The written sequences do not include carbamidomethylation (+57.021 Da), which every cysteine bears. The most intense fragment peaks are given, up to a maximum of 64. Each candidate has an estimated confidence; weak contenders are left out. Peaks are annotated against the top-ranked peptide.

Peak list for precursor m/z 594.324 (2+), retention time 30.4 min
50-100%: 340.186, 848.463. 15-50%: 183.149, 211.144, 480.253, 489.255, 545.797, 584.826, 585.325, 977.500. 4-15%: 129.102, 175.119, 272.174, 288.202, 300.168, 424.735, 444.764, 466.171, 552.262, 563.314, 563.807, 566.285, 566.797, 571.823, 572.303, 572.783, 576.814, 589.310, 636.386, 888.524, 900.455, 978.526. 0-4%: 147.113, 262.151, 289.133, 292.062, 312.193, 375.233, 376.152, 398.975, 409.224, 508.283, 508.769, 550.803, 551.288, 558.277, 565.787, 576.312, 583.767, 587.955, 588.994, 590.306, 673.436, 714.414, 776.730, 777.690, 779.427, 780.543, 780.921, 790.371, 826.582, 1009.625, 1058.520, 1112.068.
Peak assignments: y1 +R 175.119; y2 +S 262.151; y3 +F 409.224; y4 +V 508.283; y5 +K 636.386; y7 +PD 848.463; y7++ 424.735; y8 +E 977.500; y8++ 489.255; y9++ +L 545.797; b2 +PL 211.144; b3 +E 340.186; b5 +PD 552.262; b7 +KV 779.427; y8-H2O++ 480.253; a2 183.149; a3 312.193; precursor-H2O++ 585.325
Best match: PLEPDKVFSR (prob. 0.99)
Chemical formula: C54H86N14O16; Theoretical neutral mass: 1186.6346 Da; Share of listed intensity explained: 65%; Measured neutral mass: 1186.633 Da

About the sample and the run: Conditions of this sample: run type: standard. Spectra were acquired by HCD fragmentation. Origin: chemical peptide synthesis.